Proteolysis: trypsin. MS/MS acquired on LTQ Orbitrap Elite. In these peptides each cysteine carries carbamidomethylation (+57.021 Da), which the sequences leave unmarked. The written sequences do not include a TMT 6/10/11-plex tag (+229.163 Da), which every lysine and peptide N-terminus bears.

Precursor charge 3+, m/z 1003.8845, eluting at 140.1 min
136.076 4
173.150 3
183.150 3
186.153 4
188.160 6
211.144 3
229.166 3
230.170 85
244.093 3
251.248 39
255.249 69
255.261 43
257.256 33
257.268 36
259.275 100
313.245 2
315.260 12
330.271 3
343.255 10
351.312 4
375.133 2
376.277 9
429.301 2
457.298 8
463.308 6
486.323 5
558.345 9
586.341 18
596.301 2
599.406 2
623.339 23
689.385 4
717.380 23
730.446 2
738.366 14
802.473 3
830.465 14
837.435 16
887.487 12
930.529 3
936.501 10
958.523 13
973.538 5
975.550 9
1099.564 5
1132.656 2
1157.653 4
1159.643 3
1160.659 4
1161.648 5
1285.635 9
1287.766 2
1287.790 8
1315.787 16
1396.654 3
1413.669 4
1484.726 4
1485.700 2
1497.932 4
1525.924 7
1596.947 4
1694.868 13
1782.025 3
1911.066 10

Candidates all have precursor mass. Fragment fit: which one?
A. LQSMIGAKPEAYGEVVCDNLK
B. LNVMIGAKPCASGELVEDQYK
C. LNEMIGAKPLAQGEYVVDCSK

Choice C (LNEMIGAKPLAQGEYVVDCSK).

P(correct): 99%
Fragment annotation: 376.277 y1, 463.308 y2, 623.339 y3, 738.366 y4, 837.435 y5, 936.501 y6, 1099.564 y7, 1285.635 y9, 1484.726 y11, 1694.868 y13, 343.255 b1, 457.298 b2, 586.341 b3, 717.380 b4, 830.465 b5, 887.487 b6, 958.523 b7, 1315.787 b8, 1525.924 b10, 1596.947 b11, 1782.025 b13, 1911.066 b14, 1396.654 y10-NH3, 315.260 a1, 429.301 a2, 558.345 a3, 689.385 a4, 802.473 a5, 930.529 a7, 1287.790 a8, 1497.932 a10, 375.133 internal NEM, 486.323 internal GAK, 596.301 internal PLAQGE, 599.406 internal IGAK, 136.076 Y immonium, 230.170 intact tag